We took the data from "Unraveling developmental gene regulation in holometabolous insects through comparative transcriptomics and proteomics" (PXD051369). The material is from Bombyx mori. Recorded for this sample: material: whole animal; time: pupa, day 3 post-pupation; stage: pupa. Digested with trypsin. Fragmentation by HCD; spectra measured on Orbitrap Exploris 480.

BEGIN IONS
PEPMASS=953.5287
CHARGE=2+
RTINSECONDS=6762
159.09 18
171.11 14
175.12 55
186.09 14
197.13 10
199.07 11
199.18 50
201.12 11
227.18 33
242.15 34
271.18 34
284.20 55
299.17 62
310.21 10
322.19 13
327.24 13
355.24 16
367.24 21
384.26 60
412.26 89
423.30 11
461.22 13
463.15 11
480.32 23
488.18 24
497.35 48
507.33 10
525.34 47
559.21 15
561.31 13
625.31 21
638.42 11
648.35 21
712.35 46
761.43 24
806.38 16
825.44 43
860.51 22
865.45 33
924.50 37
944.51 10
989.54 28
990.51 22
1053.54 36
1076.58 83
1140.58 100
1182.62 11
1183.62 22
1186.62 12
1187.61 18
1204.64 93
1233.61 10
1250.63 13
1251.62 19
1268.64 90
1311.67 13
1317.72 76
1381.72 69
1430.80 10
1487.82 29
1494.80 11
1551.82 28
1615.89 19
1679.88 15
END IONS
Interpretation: ILGAGLLQSEVLSGM[Oxidation]VFR (0.99)
Modified residues: oxidation on M15 | Molecular formula: C85H144N22O25S | Theoretical neutral mass: 1905.0394 Da | Share of listed intensity explained: 80% | Organism: Bombyx mori | Order not fixed by the main ion series: G14-V16
Fragment assignments: 171.11 int(LG); 175.12 y1; 186.09 int(GAG); 199.18 a2; 201.12 int(LS); 227.18 b2; 242.15 int(LQ); 284.20 b3; 299.17 int(LGAG); 322.19 y2; 327.24 a4; 355.24 b4; 384.26 a5; 412.26 b5; 497.35 a6; 507.33 b6-H2O; 525.34 b6; 625.31 y5; 638.42 b7; 648.35 y6-CH4SO; 712.35 y6; 761.43 y7-CH4SO; 825.44 y7; 860.51 y8-CH4SO; 924.50 y8; 989.54 y9-CH4SO; 1053.54 y9; 1076.58 y10-CH4SO; 1140.58 y10; 1204.64 y11-CH4SO; 1250.63 y11-H2O; 1251.62 y11-NH3; 1268.64 y11; 1317.72 y12-CH4SO; 1381.72 y12; 1430.80 y13-CH4SO; 1487.82 y14-CH4SO; 1494.80 y13; 1551.82 y14; 1615.89 y16-CH4SO; 1679.88 y16